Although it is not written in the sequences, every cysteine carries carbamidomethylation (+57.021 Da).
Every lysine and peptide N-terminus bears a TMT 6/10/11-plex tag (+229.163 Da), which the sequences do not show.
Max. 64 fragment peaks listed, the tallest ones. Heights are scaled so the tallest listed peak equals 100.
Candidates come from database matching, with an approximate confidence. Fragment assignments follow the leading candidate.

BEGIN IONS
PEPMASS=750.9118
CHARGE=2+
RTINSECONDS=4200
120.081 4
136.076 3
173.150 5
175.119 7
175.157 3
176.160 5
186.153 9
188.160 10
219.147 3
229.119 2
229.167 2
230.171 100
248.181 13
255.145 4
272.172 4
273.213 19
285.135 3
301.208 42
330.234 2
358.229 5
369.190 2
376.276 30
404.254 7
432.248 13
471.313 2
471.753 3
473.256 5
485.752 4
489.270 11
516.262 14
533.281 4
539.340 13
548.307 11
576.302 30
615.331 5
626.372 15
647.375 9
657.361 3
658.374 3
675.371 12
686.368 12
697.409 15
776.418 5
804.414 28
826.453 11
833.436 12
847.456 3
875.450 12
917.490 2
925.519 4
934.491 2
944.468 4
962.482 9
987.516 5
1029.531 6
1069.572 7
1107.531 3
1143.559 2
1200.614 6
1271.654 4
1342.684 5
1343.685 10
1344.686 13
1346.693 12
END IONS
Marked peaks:
376.276,y1+
539.340,y2+
626.372,y3+
697.409,y4+
826.453,y5+
925.519,y6+
1069.572,y8+
1200.614,y9+
301.208,b1+
432.248,b2+
489.270,b3+
576.302,b4+
675.371,b5+
804.414,b6+
875.450,b7+
962.482,b8+
657.361,b5-H2O+
944.468,b8-H2O+
1107.531,b9-H2O+
273.213,a1+
404.254,a2+
548.307,a4+
647.375,a5+
776.418,a6+
847.456,a7+
934.491,a8+
229.119,internal VE
136.076,imm(Y)
230.171,whole tag
Proposed sequence: AMGSVEASYK
Assignment confidence: almost certain, 99%
Other contenders: none
Precursor mass error: +2.1 ppm
Cleavages seen: 9 of 9
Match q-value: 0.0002
Protein match: Isoform M1 of Pyruvate kinase PKM (Pkm, P52480-2)
Neutral mass: 1499.809 Da
Peptide ends: one end was not made by the enzyme
Residues whose order the peaks leave open: none

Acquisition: The sample comes from Mus musculus. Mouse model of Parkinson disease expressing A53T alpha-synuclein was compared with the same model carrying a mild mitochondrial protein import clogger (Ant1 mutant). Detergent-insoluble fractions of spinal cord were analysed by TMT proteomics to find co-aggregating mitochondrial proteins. The sample: material: spinal cord, Triton X-100 insoluble fraction; extract: 0.5% Triton X-100 insoluble fraction. Protease for the digest: trypsin. Measurements were performed with Orbitrap Fusion Lumos as the instrument.